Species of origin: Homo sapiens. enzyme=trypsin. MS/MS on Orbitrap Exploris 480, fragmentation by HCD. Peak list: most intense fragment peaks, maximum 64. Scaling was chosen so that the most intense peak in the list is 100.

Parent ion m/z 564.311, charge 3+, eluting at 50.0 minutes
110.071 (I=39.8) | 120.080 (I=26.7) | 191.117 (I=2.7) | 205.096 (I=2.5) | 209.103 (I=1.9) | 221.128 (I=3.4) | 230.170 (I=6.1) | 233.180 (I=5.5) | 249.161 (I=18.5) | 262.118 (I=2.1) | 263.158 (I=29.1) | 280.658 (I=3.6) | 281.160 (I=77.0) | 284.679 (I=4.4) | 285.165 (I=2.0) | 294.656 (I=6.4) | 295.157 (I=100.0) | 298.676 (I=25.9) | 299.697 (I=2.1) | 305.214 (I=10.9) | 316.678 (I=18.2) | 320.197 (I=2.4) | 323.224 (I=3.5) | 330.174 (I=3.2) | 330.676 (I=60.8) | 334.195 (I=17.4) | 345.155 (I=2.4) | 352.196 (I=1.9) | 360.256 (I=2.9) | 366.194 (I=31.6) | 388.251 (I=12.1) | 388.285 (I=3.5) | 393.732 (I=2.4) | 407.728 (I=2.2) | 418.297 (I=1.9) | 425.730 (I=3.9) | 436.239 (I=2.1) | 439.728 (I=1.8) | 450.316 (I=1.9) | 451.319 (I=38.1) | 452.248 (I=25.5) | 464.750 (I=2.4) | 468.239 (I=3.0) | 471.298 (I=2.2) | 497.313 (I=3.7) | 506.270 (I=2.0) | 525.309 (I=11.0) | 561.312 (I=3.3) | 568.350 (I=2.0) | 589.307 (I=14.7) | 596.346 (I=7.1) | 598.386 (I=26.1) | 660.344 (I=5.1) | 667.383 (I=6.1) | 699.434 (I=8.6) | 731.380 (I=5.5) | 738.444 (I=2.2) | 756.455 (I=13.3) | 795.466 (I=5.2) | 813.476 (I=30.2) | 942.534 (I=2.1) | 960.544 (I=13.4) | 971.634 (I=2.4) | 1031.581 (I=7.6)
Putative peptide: [TMTpro]-M[Oxidation]HAAFGGTFK[TMTpro]
Confidence in the match: 99%
Species: Homo sapiens | Measured neutral mass: 1689.911 Da
Labelled peaks: 451.32 is y1+ | 598.39 is y2+ | 299.70 is y2++ | 699.43 is y3+ | 756.46 is y4+ | 813.48 is y5+ | 960.54 is y6+ | 1031.58 is y7+ | 452.25 is b1+ | 589.31 is b2+ | 295.16 is b2++ | 660.34 is b3+ | 330.68 is b3++ | 731.38 is b4+ | 366.19 is b4++ | 439.73 is b5++ | 468.24 is b6++ | 738.44 is y4-H2O+ | 795.47 is y5-H2O+ | 942.53 is y6-H2O+ | 525.31 is b2-CH4SO+ | 596.35 is b3-CH4SO+ | 667.38 is b4-CH4SO+ | 561.31 is a2+ | 205.10 is internal FG | 209.10 is internal HA | 262.12 is internal FGG | 110.07 is immonium H | 120.08 is immonium F | 305.21 is intact tag